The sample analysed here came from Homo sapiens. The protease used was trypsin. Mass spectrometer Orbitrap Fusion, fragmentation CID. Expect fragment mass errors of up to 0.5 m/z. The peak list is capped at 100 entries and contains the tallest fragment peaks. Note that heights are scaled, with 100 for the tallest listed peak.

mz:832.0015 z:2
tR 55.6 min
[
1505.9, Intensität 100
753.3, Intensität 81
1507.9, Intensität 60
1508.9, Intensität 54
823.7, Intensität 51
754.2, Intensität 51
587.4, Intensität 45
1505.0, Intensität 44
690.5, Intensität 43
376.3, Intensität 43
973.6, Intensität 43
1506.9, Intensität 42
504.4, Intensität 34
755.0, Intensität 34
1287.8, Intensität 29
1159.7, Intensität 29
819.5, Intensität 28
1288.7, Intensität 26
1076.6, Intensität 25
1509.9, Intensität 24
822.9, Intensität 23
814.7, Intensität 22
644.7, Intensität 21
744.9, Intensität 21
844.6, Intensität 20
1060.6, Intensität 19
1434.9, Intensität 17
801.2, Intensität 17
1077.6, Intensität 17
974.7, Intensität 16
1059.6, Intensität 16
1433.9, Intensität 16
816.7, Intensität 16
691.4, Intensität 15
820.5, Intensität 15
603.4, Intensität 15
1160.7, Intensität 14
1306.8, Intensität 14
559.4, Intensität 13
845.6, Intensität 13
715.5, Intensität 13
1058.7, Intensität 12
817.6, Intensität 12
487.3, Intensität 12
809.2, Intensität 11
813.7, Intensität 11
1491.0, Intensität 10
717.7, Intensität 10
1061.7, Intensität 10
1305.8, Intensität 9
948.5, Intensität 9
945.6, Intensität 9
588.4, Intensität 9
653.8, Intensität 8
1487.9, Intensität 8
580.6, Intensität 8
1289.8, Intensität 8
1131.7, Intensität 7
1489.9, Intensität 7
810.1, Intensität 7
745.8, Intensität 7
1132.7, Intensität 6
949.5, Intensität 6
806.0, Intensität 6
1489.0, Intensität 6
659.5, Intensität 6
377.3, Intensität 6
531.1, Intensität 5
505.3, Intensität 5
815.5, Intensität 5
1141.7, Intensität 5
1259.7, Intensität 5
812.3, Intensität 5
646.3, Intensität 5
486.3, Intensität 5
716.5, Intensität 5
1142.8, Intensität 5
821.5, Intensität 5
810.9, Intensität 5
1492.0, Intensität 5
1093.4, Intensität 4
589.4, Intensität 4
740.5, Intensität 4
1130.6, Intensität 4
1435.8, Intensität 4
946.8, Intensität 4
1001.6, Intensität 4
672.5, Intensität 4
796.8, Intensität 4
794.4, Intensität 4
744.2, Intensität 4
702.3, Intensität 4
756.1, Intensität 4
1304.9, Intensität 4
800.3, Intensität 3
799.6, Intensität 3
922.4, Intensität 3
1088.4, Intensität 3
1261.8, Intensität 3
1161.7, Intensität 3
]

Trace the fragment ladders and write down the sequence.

The precursor at m/z 832.0015 with charge 2+ has a neutral mass of 1661.988 Da.

We read the y series from the C-terminus, starting from water plus a proton (19.018):
y1 376.3: +357.3 = K(+229.16)
y2 504.4: +128.1 = Q
y3 603.4: +99.0 = V
y4 690.5: +87.1 = S
y5 819.5: +129.0 = E
y6 948.5: +129.0 = E
y7 1076.6: +128.1 = Q
Step from the final y ion to the whole peptide (MH+): 586.4 = K(+229.16) with the terminal +229.16

The b series goes from the N-terminus, and its starting value is a proton (1.007):
b1 587.4: +586.4 = K(+229.16) with the terminal +229.16
b2 715.5: +128.1 = Q
b3 844.6: +129.1 = E
b4 973.6: +129.0 = E
b5 1060.6: +87.0 = S
b6 1159.7: +99.1 = V
b7 1287.8: +128.1 = Q
Last b ion to MH+ minus water: 357.2 = K(+229.16)

The sequence assigned to this spectrum is [TMT6plex]-K[TMT6plex]QEESVQK[TMT6plex], and its computed mass is 1661.992 Da.

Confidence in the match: confident, 99%
Peak annotations: {"b1": 587.4, "y4": 690.5, "y1": 376.3, "b4": 973.6, "y2": 504.4, "b7": 1287.8, "b6": 1159.7, "y5": 819.5, "b7 M+1": 1288.7, "y7": 1076.6, "prec-H2O(2+)": 822.9, "b3": 844.6, "b5": 1060.6, "y7 M+1": 1077.6, "b4 M+1": 974.7, "y7-NH3": 1059.6, "a3": 816.7, "y4 M+1": 691.4, "y5 M+1": 820.5, "y3": 603.4, "b6 M+1": 1160.7, "a1": 559.4, "b3 M+1": 845.6, "b2": 715.5, "b4(2+) or y2-NH3": 487.3, "b5 M+1": 1061.7, "y6": 948.5, "a4": 945.6, "b1 M+1": 588.4, "a6": 1131.7, "y6 M+1": 949.5, "y1 M+1": 377.3, "y2 M+1": 505.3, "b6-H2O": 1141.7, "a7": 1259.7, "y2-H2O": 486.3, "b2 M+1": 716.5, "y4-H2O": 672.5}